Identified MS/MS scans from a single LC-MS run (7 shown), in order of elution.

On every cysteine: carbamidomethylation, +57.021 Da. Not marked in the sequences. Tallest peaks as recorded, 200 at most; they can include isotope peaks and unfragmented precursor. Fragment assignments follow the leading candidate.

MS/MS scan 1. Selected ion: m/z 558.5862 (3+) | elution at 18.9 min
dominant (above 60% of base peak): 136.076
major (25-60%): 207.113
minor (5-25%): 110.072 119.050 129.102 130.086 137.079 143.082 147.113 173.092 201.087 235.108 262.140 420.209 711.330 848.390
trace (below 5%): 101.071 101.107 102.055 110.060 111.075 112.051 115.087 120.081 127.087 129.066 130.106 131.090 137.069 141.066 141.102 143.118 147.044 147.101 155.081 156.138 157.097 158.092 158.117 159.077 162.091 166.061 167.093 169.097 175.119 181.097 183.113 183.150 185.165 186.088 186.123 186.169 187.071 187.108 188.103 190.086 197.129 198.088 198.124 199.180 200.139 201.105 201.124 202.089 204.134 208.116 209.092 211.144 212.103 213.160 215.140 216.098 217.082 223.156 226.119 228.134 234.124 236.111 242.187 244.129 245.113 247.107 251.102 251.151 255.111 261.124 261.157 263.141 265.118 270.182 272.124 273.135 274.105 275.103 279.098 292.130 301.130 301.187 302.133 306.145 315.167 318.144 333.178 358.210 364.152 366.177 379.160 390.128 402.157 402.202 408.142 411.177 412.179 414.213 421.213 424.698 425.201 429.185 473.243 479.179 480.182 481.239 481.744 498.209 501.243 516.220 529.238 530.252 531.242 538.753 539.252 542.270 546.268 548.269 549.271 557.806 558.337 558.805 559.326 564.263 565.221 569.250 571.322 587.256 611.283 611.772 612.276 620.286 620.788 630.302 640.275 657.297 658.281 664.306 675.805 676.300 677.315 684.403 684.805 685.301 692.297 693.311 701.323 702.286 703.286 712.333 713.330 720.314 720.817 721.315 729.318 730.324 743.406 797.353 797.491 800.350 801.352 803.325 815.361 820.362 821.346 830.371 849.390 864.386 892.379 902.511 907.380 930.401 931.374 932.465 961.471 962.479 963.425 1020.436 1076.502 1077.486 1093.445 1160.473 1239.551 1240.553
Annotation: 101.071 imm. Q, 101.107 imm. K, 102.055 imm. E, 110.072 imm. H, 111.075 imm. H isotope, 115.087 internal AA-CO, 129.102 y1-H2O, 130.086 y1-NH3, 130.106 y1-H2O isotope, 131.090 y1-NH3 isotope, 136.076 imm. Y, 137.079 imm. Y isotope, 141.066 internal SA-H2O, 143.082 internal AA, 147.113 y1, 159.077 internal SA, 167.093 y3^2, 173.092 internal AE-CO, 187.071 internal AD, 188.103 internal QS-CO, 198.088 internal QS-H2O, 201.087 internal AE, 202.089 internal AE isotope, 207.113 a2, 208.116 a2 isotope, 216.098 internal QS, 223.156 internal LH-CO, 235.108 b2, 236.111 b2 isotope, 244.129 y2-H2O, 245.113 y2-NH3, 251.102 internal YD-CO, 251.151 internal LH, 262.140 y2, 263.141 y2 isotope, 272.124 internal AAE, 273.135 internal HY-CO, 274.105 internal SAD, 279.098 internal YD, 292.130 internal YQ, 301.130 internal HY, 302.133 internal HY isotope, 306.145 b3, 315.167 y3-H2O, 333.178 y3, 364.152 internal AEY, 366.177 internal DLH, 379.160 internal YQS, 390.128 internal EYD-H2O, 402.202 y4-H2O, 408.142 internal EYD, 414.213 internal LHY, 420.209 y4, 421.213 y4 isotope, 424.698 y7^2, 425.201 y7^2 isotope, 479.179 internal AEYD, 480.182 internal AEYD isotope, 481.239 y8^2, 481.744 y8^2 isotope, 516.220 internal HYQS, 529.238 internal YDLH, 530.252 y5-H2O, 531.242 y5-NH3, 538.753 y9^2, 539.252 y9^2 isotope, 542.270 internal LHYQ, 548.269 y5, 549.271 y5 isotope, 611.283 y10-H2O^2, 611.772 y10-NH3^2, 612.276 y10-NH3^2 isotope, 620.286 y10^2, 620.788 y10^2 isotope, 675.805 y11-H2O^2, 676.300 y11-NH3^2, 684.805 y11^2, 685.301 y11^2 isotope, 711.330 y6, 712.333 y6 isotope, 830.371 y7-H2O, 848.390 y7, 849.390 y7 isotope, 961.471 y8, 962.479 y8 isotope, 963.425 b8, 1076.502 y9, 1239.551 y10, 1240.553 y10 isotope
Suggested sequence: YAAEYDLHYQSADK, near certain
PTMs: none
Calculated mass: 1672.7369 Da
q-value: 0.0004
Stretches of unproven order: Y1-A2

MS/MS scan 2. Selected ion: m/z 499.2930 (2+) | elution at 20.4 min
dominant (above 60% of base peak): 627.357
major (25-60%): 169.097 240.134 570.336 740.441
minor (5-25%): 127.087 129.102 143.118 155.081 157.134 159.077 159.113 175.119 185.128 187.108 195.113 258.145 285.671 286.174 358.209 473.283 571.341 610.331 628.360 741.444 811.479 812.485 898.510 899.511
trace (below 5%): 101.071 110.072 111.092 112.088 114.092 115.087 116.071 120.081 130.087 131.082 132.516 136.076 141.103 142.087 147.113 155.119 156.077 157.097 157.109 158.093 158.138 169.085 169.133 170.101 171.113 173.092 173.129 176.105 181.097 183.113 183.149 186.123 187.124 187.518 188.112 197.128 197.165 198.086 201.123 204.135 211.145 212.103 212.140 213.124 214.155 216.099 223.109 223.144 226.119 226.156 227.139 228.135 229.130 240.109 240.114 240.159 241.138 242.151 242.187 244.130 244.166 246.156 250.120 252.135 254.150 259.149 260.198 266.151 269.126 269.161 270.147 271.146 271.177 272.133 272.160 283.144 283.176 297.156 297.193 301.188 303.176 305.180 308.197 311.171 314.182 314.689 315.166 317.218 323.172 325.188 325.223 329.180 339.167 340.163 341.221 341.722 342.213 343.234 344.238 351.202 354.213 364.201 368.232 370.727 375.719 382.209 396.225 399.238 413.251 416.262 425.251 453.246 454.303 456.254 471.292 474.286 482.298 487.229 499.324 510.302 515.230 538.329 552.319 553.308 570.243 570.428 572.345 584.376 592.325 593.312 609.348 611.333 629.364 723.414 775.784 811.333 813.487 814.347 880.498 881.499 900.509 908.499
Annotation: 112.088 imm. R-NH3, 127.087 internal GP-CO, 131.082 internal SA-CO, 143.118 internal LG-CO, 155.081 internal GP, 157.109 y1-H2O, 157.134 internal AL-CO, 158.093 y1-NH3, 158.138 internal AL-CO isotope, 159.077 internal SA, 159.113 a2, 169.097 b2-H2O, 170.101 b2-H2O isotope, 171.113 internal LG, 175.119 y1, 185.128 internal AL, 187.108 b2, 188.112 b2 isotope, 212.103 internal GPG, 228.135 internal GGL, 229.130 y2-NH3, 240.134 b3-H2O, 241.138 b3-H2O isotope, 242.151 internal ALG, 246.156 y2, 254.150 internal SAL-H2O, 258.145 b3, 259.149 b3 isotope, 269.126 internal GPGG, 272.160 internal SAL, 285.671 y6^2, 286.174 y6^2 isotope, 314.182 y7^2, 325.188 internal LGPG, 329.180 internal SALG, 342.213 y3-NH3, 370.727 y8^2, 396.225 internal PGGLA, 399.238 y4-NH3, 416.262 y4, 456.254 y5-NH3, 473.283 y5, 474.286 y5 isotope, 553.308 y6-NH3, 570.336 y6, 571.341 y6 isotope, 572.345 y6 2nd isotope, 610.331 y7-NH3, 611.333 y7-NH3 isotope, 627.357 y7, 628.360 y7 isotope, 629.364 y7 2nd isotope, 723.414 y8-NH3, 740.441 y8, 741.444 y8 isotope, 811.479 y9, 812.485 y9 isotope, 813.487 y9 2nd isotope, 880.498 y10-H2O, 881.499 y10-H2O isotope, 898.510 y10, 899.511 y10 isotope, 900.509 y10 2nd isotope
Suggested sequence: VSALGPGGLAR, near certain
PTMs: none
Calculated mass: 996.5716 Da
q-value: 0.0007
Stretches of unproven order: G8-L9

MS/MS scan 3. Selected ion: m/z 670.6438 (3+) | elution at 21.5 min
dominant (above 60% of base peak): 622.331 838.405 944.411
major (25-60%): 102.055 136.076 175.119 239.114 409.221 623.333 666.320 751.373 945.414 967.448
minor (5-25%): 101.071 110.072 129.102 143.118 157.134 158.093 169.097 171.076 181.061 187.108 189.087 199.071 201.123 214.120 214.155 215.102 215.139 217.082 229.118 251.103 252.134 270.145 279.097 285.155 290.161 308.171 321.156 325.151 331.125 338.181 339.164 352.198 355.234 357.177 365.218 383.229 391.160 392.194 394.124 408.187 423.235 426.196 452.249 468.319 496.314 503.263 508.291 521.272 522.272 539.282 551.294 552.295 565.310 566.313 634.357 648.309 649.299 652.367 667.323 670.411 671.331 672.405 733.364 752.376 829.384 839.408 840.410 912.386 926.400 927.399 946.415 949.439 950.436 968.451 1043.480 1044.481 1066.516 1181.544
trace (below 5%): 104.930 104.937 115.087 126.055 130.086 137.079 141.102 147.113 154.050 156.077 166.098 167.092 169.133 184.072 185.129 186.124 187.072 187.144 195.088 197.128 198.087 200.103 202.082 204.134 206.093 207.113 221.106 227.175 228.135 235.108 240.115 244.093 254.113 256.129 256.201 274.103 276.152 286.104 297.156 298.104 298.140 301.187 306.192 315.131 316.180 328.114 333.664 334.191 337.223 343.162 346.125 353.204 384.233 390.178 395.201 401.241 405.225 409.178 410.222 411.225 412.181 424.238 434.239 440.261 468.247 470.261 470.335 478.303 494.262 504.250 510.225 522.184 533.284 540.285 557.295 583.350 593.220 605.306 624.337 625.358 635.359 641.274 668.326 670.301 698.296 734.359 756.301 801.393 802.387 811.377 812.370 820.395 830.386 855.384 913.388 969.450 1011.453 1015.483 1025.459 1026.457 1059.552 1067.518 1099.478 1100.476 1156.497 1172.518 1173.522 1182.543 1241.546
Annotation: 101.071 imm. Q, 102.055 imm. E, 110.072 imm. H, 136.076 imm. Y, 137.079 imm. Y isotope, 157.134 internal IA-CO, 158.093 y1-NH3, 175.119 y1, 185.129 internal IA, 187.072 internal EG, 187.108 internal DV-CO, 187.144 internal TI-CO, 189.087 internal ES-CO, 197.128 internal TI-H2O, 199.071 internal ES-H2O, 200.103 internal AQ, 201.123 internal VE-CO, 207.113 internal AY-CO, 214.120 internal GGV, 215.102 internal DV, 215.139 internal TI, 217.082 internal ES, 221.106 b2-H2O, 228.135 internal GVA, 229.118 internal VE, 235.108 internal AY, 239.114 b2, 240.115 b2 isotope, 244.093 internal QD, 251.103 internal DY-CO, 274.103 internal SEG, 276.152 b5^2, 279.097 internal DY, 285.155 internal GGVA, 315.131 internal AQD, 321.156 y2-NH3, 325.151 b6-NH3^2, 328.114 internal ESE-H2O, 331.125 internal SEGG, 333.664 b6^2, 334.191 b3-H2O, 338.181 y2, 343.162 internal EGGV, 346.125 internal ESE, 352.198 b3, 353.204 b3 isotope, 392.194 y3-NH3, 394.124 internal DYD, 405.225 b4-H2O, 409.221 y3, 410.222 y3 isotope, 423.235 b4, 424.238 b4 isotope, 508.291 y4, 522.184 internal QDYD, 533.284 b5-H2O, 551.294 b5, 552.295 b5 isotope, 565.310 y5, 566.313 y5 isotope, 605.306 y6-NH3, 622.331 y6, 623.333 y6 isotope, 624.337 y6 2nd isotope, 648.309 b6-H2O, 649.299 b6-NH3, 666.320 b6, 667.323 b6 isotope, 668.326 b6 2nd isotope, 733.364 y7-H2O, 751.373 y7, 752.376 y7 isotope, 801.393 a7, 811.377 b7-H2O, 820.395 y8-H2O, 829.384 b7, 830.386 b7 isotope, 838.405 y8, 839.408 y8 isotope, 840.410 y8 2nd isotope, 926.400 b8-H2O, 927.399 b8-H2O isotope, 944.411 b8, 945.414 b8 isotope, 946.415 b8 2nd isotope, 949.439 y9-H2O, 950.436 y9-H2O isotope, 967.448 y9, 968.451 y9 isotope, 969.450 y9 2nd isotope, 1015.483 a9, 1025.459 b9-H2O, 1026.457 b9-H2O isotope, 1043.480 b9, 1044.481 b9 isotope, 1066.516 y10, 1067.518 y10 isotope, 1172.518 b10, 1173.522 b10 isotope, 1181.544 y11, 1182.543 y11 isotope, 1241.546 b11-H2O
Suggested sequence: HTIAQDYDVESEGGVAYR, near certain
PTMs: none
Calculated mass: 2008.9126 Da
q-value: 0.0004
Stretches of unproven order: H1-T2

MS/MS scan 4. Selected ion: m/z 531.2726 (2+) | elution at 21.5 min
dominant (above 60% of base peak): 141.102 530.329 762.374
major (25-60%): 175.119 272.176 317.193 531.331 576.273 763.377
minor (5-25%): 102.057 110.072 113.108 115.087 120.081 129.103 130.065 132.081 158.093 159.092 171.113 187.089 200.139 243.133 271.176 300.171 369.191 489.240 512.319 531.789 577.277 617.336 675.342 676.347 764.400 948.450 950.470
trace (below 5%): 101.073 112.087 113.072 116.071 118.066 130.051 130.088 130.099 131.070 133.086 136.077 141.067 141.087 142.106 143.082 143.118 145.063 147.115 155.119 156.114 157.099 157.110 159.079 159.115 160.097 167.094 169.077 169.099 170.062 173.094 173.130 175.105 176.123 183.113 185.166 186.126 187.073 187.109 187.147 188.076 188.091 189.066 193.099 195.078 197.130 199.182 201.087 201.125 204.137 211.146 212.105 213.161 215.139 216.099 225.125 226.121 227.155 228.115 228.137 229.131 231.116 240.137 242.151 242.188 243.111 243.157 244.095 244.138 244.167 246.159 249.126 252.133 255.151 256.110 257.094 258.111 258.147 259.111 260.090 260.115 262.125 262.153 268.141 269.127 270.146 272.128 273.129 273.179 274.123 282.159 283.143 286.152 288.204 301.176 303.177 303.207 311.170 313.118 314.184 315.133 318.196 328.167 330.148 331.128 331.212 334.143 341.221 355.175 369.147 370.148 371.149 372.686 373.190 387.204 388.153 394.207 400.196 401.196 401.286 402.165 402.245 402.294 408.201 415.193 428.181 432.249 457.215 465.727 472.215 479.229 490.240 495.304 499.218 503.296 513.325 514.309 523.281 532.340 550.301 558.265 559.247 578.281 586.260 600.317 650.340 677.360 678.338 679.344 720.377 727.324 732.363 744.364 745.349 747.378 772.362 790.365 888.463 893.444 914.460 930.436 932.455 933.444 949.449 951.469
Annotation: 112.087 imm. R-NH3, 115.087 internal AA-CO, 143.082 internal AA, 158.093 y1-NH3, 159.092 imm. W, 159.115 internal SV-CO, 160.097 imm. W isotope, 169.099 internal SV-H2O, 175.119 y1, 176.123 y1 isotope, 187.073 internal DA, 187.109 internal SV, 229.131 y2-NH3, 246.159 y2, 272.176 a2, 273.179 a2 isotope, 282.159 b2-H2O, 300.171 b2, 301.176 b2 isotope, 317.193 y3, 318.196 y3 isotope, 331.128 internal SGDA, 355.175 internal WSV-H2O, 369.191 b3-H2O, 372.686 y8-H2O^2, 373.190 internal WSV, 387.204 b3, 415.193 y4-NH3, 465.727 y9-H2O^2, 472.215 y5-NH3, 489.240 y5, 490.240 y5 isotope, 558.265 y6-H2O, 559.247 y6-NH3, 576.273 y6, 577.277 y6 isotope, 578.281 y6 2nd isotope, 675.342 y7, 676.347 y7 isotope, 744.364 y8-H2O, 745.349 b7, 762.374 y8, 763.377 y8 isotope, 930.436 y9-H2O, 948.450 y9, 949.449 y9 isotope
Suggested sequence: LWSVSGDAAR, near certain
PTMs: none
Calculated mass: 1060.5302 Da
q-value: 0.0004
Source protein: Ribosomal silencing factor RsfS (rsfS, A0A177PGC4)
Stretches of unproven order: G6-D7

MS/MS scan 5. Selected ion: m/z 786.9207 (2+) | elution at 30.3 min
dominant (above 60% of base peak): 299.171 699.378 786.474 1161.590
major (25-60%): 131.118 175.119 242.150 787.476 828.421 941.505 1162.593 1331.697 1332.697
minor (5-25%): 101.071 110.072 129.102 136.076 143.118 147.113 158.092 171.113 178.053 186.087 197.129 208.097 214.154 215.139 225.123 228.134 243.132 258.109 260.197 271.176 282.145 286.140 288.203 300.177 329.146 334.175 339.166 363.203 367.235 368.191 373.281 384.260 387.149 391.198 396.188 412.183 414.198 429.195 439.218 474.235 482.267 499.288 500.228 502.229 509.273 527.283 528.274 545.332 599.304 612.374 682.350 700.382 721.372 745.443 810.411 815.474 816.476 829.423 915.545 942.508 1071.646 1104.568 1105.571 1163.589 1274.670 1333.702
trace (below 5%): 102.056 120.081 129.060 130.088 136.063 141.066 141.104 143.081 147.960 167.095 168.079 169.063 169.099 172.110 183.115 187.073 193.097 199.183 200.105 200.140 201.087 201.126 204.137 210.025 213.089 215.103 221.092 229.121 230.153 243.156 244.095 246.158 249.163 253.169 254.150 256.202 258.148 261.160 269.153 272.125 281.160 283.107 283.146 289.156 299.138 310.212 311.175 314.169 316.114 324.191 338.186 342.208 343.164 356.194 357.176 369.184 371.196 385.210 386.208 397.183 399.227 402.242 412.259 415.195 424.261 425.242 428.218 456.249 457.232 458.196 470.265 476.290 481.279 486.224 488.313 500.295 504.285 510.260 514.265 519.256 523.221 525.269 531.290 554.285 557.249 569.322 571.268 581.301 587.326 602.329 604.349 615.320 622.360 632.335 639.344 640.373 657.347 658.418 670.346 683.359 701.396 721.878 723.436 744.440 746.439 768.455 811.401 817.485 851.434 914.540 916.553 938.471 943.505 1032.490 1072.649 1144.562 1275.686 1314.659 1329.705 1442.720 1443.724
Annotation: 101.071 imm. Q, 102.056 imm. E, 136.076 imm. Y, 141.104 internal PA-CO, 143.118 internal GI-CO, 158.092 y1-NH3, 169.099 internal PA, 171.113 internal GI, 175.119 y1, 186.087 internal QG, 193.097 internal GY-CO, 214.154 a2, 215.139 internal IE-CO, 221.092 internal GY, 225.123 b2-NH3, 228.134 internal GIG, 242.150 b2, 243.132 internal IE, 244.095 internal NE, 271.176 a3, 281.160 b3-H2O, 282.145 b3-NH3, 283.146 b3-NH3 isotope, 288.203 y2, 299.171 b3, 300.177 b3 isotope, 334.175 internal IGY, 339.166 internal NEI-H2O, 356.194 internal QGIG, 357.176 internal NEI, 384.260 a4, 391.198 internal GIGY, 412.183 internal EPAN, 412.259 b4, 514.265 y4-NH3, 525.269 internal PANEI, 531.290 y4, 581.301 y10^2, 602.329 y5, 604.349 a6, 632.335 b6, 657.347 y12-H2O^2, 682.350 y6-NH3, 683.359 y6-NH3 isotope, 699.378 y6, 700.382 y6 isotope, 721.372 y13-H2O^2, 721.878 y13-H2O^2 isotope, 810.411 y7-H2O, 811.401 y7-NH3, 828.421 y7, 829.423 y7 isotope, 941.505 y8, 942.508 y8 isotope, 943.505 y8 2nd isotope, 1104.568 y9, 1105.571 y9 isotope, 1144.562 y10-NH3, 1161.590 y10, 1162.593 y10 isotope, 1163.589 y10 2nd isotope, 1274.670 y11, 1314.659 y12-NH3, 1331.697 y12, 1332.697 y12 isotope, 1333.702 y12 2nd isotope, 1442.720 y13-NH3, 1443.724 y13-NH3 isotope
Suggested sequence: IQGIGYIEPANEIR, near certain
PTMs: none
Calculated mass: 1571.8308 Da
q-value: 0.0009
Source protein: Uncharacterized protein (A1356_21070, A0A291ILK3)
Stretches of unproven order: I1-Q2, N11-E12

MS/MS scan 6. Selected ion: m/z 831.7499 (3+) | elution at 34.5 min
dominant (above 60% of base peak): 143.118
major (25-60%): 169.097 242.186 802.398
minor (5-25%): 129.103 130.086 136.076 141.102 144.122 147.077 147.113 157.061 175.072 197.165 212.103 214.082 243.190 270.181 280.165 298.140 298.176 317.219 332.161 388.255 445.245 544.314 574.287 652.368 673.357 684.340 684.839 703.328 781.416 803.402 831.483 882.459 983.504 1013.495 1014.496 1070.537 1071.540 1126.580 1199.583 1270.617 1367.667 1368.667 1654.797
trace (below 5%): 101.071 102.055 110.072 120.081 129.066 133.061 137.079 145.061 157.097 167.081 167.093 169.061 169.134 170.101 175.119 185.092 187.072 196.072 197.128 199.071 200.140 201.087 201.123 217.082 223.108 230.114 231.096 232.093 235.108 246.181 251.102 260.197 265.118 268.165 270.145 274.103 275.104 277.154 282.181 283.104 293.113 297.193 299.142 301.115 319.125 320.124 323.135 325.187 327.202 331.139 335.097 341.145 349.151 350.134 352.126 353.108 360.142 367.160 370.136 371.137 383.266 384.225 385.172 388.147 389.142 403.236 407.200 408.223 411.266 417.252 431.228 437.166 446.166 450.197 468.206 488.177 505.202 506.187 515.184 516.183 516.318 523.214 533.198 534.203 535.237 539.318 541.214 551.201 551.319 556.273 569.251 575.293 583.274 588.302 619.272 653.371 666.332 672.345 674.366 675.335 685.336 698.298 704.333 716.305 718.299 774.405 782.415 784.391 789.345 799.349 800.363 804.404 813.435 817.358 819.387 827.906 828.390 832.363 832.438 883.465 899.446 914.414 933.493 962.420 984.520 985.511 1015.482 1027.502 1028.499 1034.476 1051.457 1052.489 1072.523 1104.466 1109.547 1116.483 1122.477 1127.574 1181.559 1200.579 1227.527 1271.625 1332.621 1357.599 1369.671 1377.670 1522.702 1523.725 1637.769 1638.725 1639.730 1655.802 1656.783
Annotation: 102.055 imm. E, 129.103 y1-H2O, 130.086 y1-NH3, 136.076 imm. Y, 137.079 imm. Y isotope, 147.113 y1, 169.134 a2, 197.128 b2, 246.181 y2, 268.165 b3, 282.181 internal IPA, 298.140 internal PAE, 299.142 internal PAE isotope, 317.219 y3, 323.135 internal EPN-H2O, 325.187 internal PNI, 332.161 internal PAY, 341.145 internal EPN, 385.172 internal PAES, 388.255 y4, 403.236 a4, 431.228 b4, 445.245 internal PAYL, 516.318 a5, 535.237 internal YLEE, 544.314 b5, 551.319 y5, 574.287 internal PAYLE, 575.293 internal PAYLE isotope, 652.368 y6, 653.371 y6 isotope, 673.357 b6, 674.366 b6 isotope, 675.335 y13-H2O^2, 684.340 y13^2, 684.839 y13^2 isotope, 685.336 y13^2 2nd isotope, 703.328 internal PAYLEE, 704.333 internal PAYLEE isotope, 774.405 a7, 781.416 y7, 782.415 y7 isotope, 784.391 b7-H2O, 802.398 b7, 803.402 b7 isotope, 804.404 b7 2nd isotope, 882.459 y8, 883.465 y8 isotope, 899.446 b8, 983.504 y9, 1013.495 b9, 1014.496 b9 isotope, 1070.537 y10, 1071.540 y10 isotope, 1109.547 b10-NH3, 1126.580 b10, 1127.574 b10 isotope, 1181.559 y11-H2O, 1199.583 y11, 1200.579 y11 isotope, 1270.617 y12, 1271.625 y12 isotope, 1367.667 y13, 1368.667 y13 isotope, 1369.671 y13 2nd isotope
Suggested sequence: VPAYLEEPNIPAESTTETYAAVK, near certain
PTMs: none
Calculated mass: 2492.2323 Da
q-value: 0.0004
Source protein: Glucose-6-phosphate 1-dehydrogenase (zwf, A0A291INH4)
Stretches of unproven order: V1-P2

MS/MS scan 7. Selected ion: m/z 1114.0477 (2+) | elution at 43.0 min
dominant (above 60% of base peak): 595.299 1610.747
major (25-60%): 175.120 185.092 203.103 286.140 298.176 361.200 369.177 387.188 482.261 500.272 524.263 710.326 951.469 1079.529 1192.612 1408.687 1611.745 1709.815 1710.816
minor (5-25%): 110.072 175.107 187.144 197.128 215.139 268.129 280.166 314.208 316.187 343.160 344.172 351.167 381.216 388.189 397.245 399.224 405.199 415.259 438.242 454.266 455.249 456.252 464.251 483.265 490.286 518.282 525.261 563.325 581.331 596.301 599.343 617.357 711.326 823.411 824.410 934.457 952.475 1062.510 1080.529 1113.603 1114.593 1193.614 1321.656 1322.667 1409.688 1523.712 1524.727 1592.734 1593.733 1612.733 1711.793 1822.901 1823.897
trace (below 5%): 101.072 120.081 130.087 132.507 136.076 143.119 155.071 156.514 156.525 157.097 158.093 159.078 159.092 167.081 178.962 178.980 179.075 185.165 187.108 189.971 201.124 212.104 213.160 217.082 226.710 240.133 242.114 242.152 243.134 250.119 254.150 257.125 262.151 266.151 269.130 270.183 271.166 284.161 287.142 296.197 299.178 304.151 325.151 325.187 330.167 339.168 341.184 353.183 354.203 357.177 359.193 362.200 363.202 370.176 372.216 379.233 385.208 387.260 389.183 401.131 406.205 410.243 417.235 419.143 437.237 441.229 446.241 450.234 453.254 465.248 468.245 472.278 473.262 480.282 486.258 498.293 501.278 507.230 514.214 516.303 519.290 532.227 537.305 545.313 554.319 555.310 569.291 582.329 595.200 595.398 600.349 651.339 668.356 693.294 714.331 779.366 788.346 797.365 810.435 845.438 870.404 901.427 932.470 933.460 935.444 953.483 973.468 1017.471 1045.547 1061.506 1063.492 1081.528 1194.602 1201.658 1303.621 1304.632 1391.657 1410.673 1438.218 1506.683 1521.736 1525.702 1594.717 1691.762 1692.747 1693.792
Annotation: 101.072 imm. Q, 136.076 imm. Y, 158.093 y1-NH3, 159.092 imm. W, 175.107 a2, 175.120 y1, 185.092 b2-H2O, 185.165 internal LV-CO, 187.108 internal VS, 187.144 internal TL-CO, 197.128 internal TL-H2O, 203.103 b2, 213.160 internal LV, 215.139 internal TL, 217.082 internal SE, 242.152 internal LQ, 243.134 internal EL, 257.125 internal QQ, 286.140 b3-H2O, 287.142 b3-H2O isotope, 296.197 internal TLV-H2O, 298.176 internal TTL-H2O, 299.178 internal TTL-H2O isotope, 304.151 b3, 314.208 internal TLV, 316.187 internal TTL, 330.167 internal SEL, 344.172 y2-NH3, 357.177 internal QID, 361.200 y2, 362.200 y2 isotope, 387.188 b4-H2O, 388.189 b4-H2O isotope, 405.199 b4, 406.205 b4 isotope, 417.235 internal TTTL, 419.143 internal SDSE, 490.286 a5, 500.272 b5-H2O, 501.278 b5-H2O isotope, 507.230 y3-NH3, 518.282 b5, 519.290 b5 isotope, 524.263 y3, 525.261 y3 isotope, 595.299 y4, 596.301 y4 isotope, 599.343 b6-H2O, 600.349 b6-H2O isotope, 617.357 b6, 693.294 y5-NH3, 710.326 y5, 711.326 y5 isotope, 797.365 y13-NH3^2, 823.411 y6, 824.410 y6 isotope, 933.460 y7-H2O, 951.469 y7, 952.475 y7 isotope, 953.483 y7 2nd isotope, 1017.471 b10-H2O, 1062.510 y8-NH3, 1079.529 y8, 1080.529 y8 isotope, 1081.528 y8 2nd isotope, 1192.612 y9, 1193.614 y9 isotope, 1304.632 y10-NH3, 1321.656 y10, 1322.667 y10 isotope, 1391.657 y11-NH3, 1408.687 y11, 1409.688 y11 isotope, 1506.683 y12-NH3, 1523.712 y12, 1524.727 y12 isotope, 1592.734 y13-H2O, 1593.733 y13-H2O isotope, 1610.747 y13, 1611.745 y13 isotope, 1709.815 y14, 1710.816 y14 isotope, 1822.901 y15, 1823.897 y15 isotope
Suggested sequence: TTTTLVSDSELQQIDAYWR, near certain
PTMs: none
Calculated mass: 2226.0804 Da
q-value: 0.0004
Stretches of unproven order: none

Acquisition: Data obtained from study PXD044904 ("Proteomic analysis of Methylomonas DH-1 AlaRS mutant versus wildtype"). organism=Methylomonas sp. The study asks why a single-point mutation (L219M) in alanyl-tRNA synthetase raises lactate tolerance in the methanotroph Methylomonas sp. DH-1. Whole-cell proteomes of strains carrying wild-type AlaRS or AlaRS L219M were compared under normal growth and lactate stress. Conditions of this sample: strain: DH-1; material: cells; medium: nitrate mineral salts medium with 20% methane. For digestion, trypsin was used. Fragmentation was carried out by HCD, with Q Exactive Plus as the instrument.